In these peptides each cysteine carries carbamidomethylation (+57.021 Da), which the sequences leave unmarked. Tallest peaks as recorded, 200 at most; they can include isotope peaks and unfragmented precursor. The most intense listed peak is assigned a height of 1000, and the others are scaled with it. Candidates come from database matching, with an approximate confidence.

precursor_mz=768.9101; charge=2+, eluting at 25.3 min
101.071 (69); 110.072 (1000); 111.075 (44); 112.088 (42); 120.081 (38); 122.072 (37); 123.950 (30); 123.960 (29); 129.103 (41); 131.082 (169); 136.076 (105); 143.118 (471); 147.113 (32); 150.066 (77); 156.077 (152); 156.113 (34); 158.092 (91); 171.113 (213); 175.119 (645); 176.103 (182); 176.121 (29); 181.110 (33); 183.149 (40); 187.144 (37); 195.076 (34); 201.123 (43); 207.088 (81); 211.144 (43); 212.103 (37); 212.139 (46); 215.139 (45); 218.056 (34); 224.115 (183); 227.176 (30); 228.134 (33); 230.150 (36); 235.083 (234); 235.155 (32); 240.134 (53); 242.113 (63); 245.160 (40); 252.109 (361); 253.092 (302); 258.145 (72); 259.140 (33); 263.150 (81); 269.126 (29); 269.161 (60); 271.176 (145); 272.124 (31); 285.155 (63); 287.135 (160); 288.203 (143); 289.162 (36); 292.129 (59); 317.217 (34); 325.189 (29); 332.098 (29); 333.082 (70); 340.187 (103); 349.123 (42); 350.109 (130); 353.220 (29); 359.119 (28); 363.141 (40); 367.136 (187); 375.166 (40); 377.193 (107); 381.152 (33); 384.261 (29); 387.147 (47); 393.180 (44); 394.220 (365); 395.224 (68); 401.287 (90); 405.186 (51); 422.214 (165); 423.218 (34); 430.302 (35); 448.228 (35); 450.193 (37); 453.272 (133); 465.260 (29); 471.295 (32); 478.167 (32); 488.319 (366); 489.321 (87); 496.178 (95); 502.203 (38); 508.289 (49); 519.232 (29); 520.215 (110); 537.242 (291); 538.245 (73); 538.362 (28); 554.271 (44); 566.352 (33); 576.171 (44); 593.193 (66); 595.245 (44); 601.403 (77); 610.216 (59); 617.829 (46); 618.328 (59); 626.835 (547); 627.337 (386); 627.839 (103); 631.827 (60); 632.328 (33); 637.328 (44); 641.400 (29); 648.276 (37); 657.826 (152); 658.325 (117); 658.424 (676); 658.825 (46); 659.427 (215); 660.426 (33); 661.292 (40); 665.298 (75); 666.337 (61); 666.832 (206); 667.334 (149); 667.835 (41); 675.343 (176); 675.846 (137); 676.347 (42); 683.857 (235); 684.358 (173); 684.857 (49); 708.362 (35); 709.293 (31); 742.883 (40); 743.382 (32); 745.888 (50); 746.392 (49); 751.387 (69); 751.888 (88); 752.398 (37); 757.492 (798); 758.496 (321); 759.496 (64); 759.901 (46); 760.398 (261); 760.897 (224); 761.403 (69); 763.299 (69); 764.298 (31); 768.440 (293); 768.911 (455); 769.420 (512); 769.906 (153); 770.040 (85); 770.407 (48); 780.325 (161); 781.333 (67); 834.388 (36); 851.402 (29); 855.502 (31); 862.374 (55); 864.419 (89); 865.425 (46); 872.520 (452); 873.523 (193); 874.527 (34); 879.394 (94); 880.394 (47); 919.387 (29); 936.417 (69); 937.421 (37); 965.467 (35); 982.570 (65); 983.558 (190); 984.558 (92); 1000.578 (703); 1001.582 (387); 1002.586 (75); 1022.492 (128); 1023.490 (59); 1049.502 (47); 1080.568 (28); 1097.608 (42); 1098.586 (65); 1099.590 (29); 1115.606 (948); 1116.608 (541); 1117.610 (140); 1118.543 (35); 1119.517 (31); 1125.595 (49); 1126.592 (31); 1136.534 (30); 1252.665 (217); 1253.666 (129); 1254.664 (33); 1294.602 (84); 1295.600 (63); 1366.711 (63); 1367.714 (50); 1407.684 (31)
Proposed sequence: GINHDQDVGISILR
Conf.: 0.99
PTMs: none; Theoretical neutral mass: 1535.8056 Da; Error: +0.0 ppm; Matched intensity: 71%; Bonds covered: 12 of 13; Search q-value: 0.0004; Measured neutral mass: 1535.806 Da
Identified fragments:
101.071	imm(Q)
110.072	imm(H)
111.075	imm(H) iso1
112.088	imm(R-NH3)
143.118	a2
158.092	y1-NH3
171.113	b2
175.119	y1
176.121	y1 iso1
201.123	internal IS
224.115	internal NH-CO
227.176	internal IL
228.134	internal IN
240.134	internal GIS-H2O
252.109	internal NH
253.092	internal HD
258.145	internal GIS
271.176	y2-NH3
272.124	internal DVG
285.155	b3
288.203	y2
359.119	internal DQD
367.136	internal NHD
381.152	internal HDQ
384.261	y3-NH3
394.220	a4
395.224	a4 iso1
401.287	y3
405.186	b4-NH3
422.214	b4
423.218	b4 iso1
471.295	y4-NH3
488.319	y4
489.321	y4 iso1
496.178	internal HDQD
519.232	b5-H2O
520.215	b5-NH3
537.242	b5
538.245	b5 iso1
601.403	y5
617.829	y11-H2O++
618.328	y11-NH3++
626.835	y11++
627.337	y11++ iso1
627.839	y11++ iso2
641.400	y6-NH3
648.276	b6-NH3
658.424	y6
659.427	y6 iso1
660.426	y6 iso2
665.298	b6
675.343	y12-NH3++
675.846	y12-NH3++ iso1
676.347	y12-NH3++ iso2
683.857	y12++
684.358	y12++ iso1
684.857	y12++ iso2
757.492	y7
758.496	y7 iso1
759.496	y7 iso2
759.901	prec-H2O++
760.398	prec-NH3++
760.897	prec-NH3++ iso1
761.403	prec-NH3++ iso2
763.299	b7-NH3
764.298	b7-NH3 iso1
768.911	prec++
780.325	b7
781.333	b7 iso1
851.402	a8
862.374	b8-NH3
872.520	y8
873.523	y8 iso1
874.527	y8 iso2
879.394	b8
880.394	b8 iso1
919.387	b9-NH3
936.417	b9
937.421	b9 iso1
982.570	y9-H2O
983.558	y9-NH3
984.558	y9-NH3 iso1
1000.578	y9
1001.582	y9 iso1
1002.586	y9 iso2
1049.502	b10
1098.586	y10-NH3
1099.590	y10-NH3 iso1
1115.606	y10
1116.608	y10 iso1
1117.610	y10 iso2
1136.534	b11
1252.665	y11
1253.666	y11 iso1
1254.664	y11 iso2
1366.711	y12
1367.714	y12 iso1

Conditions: Source organism: Methylomonas sp. Sample details: strain: DH-1; material: cells; medium: nitrate mineral salts medium with 20% methane. Proteolysis: trypsin. MS/MS on Q Exactive Plus, fragmentation by HCD.